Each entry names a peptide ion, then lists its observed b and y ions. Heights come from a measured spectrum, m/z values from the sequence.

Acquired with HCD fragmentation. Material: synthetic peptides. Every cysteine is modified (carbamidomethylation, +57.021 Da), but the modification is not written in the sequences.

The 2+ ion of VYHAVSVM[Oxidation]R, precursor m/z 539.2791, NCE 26
175.1190:2 (y1)
263.1390:5 (b2)
322.1544:1 (y2)
400.1979:27 (b3)
408.2133:100 (y7(2+))
421.2228:1 (y3)
471.2350:12 (b4)
489.7449:20 (y8(2+))
508.2548:12 (y4)
570.3035:6 (b5)
607.3232:21 (y5)
678.3604:32 (y6)
815.4193:14 (y7)

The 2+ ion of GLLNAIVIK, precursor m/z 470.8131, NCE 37
147.1128:66 (y1)
171.1128:73 (b2)
260.1969:80 (y2)
284.1969:41 (b3)
359.2653:80 (y3)
398.2398:100 (b4)
469.2769:2 (b5)
472.3493:24 (y4)
543.3865:34 (y5)
657.4294:61 (y6)
770.5134:32 (y7)

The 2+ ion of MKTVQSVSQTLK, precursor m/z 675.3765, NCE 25
260.1427:71 (b2)
361.1904:29 (b3)
460.2588:14 (b4)
576.3351:29 (y5)
609.8563:29 (y11(2+))
762.4356:43 (y7)
890.4942:43 (y8)
989.5626:29 (y9)
1090.6102:100 (y10)

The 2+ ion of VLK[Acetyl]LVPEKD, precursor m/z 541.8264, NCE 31
213.1598:12 (b2)
262.1397:21 (y2)
383.2653:52 (b3)
391.1823:4 (y3)
411.2602:1 (b7(2+))
435.7502:10 (y7(2+))
488.2351:100 (y4)
492.2922:10 (y8(2+))
496.3493:18 (b4)
587.3035:26 (y5)
595.4178:6 (b5)
700.3876:20 (y6)
870.4931:33 (y7)
983.5771:6 (y8)

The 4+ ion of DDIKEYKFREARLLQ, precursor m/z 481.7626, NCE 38
147.0764:24 (y1)
231.0612:19 (b2)
260.1605:5 (y2)
344.1452:2 (b3)
441.9226:4 (y10(3+))
443.2669:4 (y7(2+))
472.2402:1 (b4)
516.8011:52 (y8(2+))
517.9353:12 (b12(3+))
527.6351:22 (y12(3+))
529.3456:1 (y4)
555.6300:4 (b13(3+))
565.3298:7 (y13(3+))
580.8486:36 (y9(2+))
593.3247:3 (b14(3+))
600.3828:6 (y5)
601.2828:8 (b5)
603.6721:5 (y14(3+))
662.3802:50 (y10(2+))
726.9016:100 (y11(2+))
729.4254:6 (y6)
790.9490:51 (y12(2+))

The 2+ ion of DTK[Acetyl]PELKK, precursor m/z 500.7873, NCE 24
147.1128:22 (y1)
217.0819:12 (b2)
275.2078:8 (y2)
387.1874:30 (b3)
388.2918:6 (y3)
392.7500:29 (y6(2+))
443.2738:37 (y7(2+))
517.3344:2 (y4)
613.2828:2 (b5)
614.3872:100 (y5)
726.3668:5 (b6)
784.4927:21 (y6)
854.4618:7 (b7)

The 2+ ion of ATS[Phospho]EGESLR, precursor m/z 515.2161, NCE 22
173.0921:62 (b2)
175.1190:14 (y1)
288.2030:6 (y2)
340.0904:15 (b3)
375.2350:29 (y3)
429.1737:7 (y7(2+))
469.1330:6 (b4)
479.6975:46 (y8(2+))
504.2776:17 (y4)
526.1545:3 (b5)
561.2991:85 (y5)
655.1971:5 (b6)
690.3417:31 (y6)
857.3400:100 (y7)
958.3878:3 (y8)

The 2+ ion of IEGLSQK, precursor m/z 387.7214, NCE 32
147.1128:29 (y1)
243.1339:33 (b2)
275.1714:25 (y2)
300.1554:13 (b3)
362.2034:57 (y3)
475.2875:9 (y4)
532.3090:100 (y5)
661.3515:79 (y6)